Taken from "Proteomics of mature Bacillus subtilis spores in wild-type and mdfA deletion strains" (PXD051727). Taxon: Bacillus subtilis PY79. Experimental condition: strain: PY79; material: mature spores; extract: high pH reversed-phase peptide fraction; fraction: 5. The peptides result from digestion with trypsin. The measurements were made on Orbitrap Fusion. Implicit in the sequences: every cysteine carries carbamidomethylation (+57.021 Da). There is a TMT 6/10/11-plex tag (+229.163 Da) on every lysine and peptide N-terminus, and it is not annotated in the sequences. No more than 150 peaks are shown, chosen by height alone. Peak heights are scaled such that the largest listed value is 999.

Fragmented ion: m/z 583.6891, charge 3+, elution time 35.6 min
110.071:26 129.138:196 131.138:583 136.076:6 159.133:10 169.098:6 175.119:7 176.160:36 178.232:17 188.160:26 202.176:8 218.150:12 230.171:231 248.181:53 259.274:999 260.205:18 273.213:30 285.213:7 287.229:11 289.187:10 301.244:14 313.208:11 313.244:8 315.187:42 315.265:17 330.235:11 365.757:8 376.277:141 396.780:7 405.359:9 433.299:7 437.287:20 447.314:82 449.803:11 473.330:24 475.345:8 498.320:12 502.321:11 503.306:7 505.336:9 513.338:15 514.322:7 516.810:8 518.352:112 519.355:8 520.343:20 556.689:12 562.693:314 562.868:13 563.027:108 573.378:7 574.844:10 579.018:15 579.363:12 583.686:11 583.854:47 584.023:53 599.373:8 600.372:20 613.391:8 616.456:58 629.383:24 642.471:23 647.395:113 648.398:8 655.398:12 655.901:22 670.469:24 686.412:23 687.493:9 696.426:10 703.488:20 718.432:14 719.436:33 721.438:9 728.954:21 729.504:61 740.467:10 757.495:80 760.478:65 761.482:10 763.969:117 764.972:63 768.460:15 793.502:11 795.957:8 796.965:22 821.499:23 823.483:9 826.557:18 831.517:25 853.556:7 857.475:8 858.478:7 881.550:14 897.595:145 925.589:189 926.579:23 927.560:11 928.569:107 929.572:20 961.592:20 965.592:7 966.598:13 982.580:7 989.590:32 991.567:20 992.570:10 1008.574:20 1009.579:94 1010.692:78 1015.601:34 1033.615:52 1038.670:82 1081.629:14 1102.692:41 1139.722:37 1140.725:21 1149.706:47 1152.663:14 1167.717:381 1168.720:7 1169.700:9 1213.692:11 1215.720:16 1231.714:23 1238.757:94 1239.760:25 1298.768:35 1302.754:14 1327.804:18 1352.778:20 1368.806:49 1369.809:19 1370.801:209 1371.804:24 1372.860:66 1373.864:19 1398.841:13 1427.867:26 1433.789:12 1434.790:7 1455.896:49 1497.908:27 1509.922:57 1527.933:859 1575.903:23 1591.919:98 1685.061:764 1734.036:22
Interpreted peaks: 376.277 y1; 447.314 y2; 518.352 y3; 647.395 y4; 760.478 y5; 831.517 y6; 928.569 y7; 1015.601 y8; 1372.860 y9; 821.499 b3; 989.590 b5; 1231.714 b7; 1302.754 b8; 629.383 y4-H2O; 670.469 b2-CH4SO; 757.495 b3-CH4SO; 925.589 b5-CH4SO; 1038.670 b6-CH4SO; 1167.717 b7-CH4SO; 1238.757 b8-CH4SO; 793.502 a3; 961.592 a5; 230.171 tag ion; 129.138 reporter; 131.138 reporter; 519.355 y3 iso1; 648.398 y4 iso1; 761.482 y5 iso1; 929.572 y7 iso1; 1168.720 b7-CH4SO iso1; 1239.760 b8-CH4SO iso1; 1373.864 y9 iso1
Candidate peptides:
1. M(+15.99)KSPALEAAK: very likely
PTMs: oxidation on M1; Theoretical neutral mass: 1748.0475 Da; Precursor mass error: -1.1 ppm; From protein: Probable 3-hydroxyacyl-CoA dehydrogenase (fadN, O32178); Species: Bacillus subtilis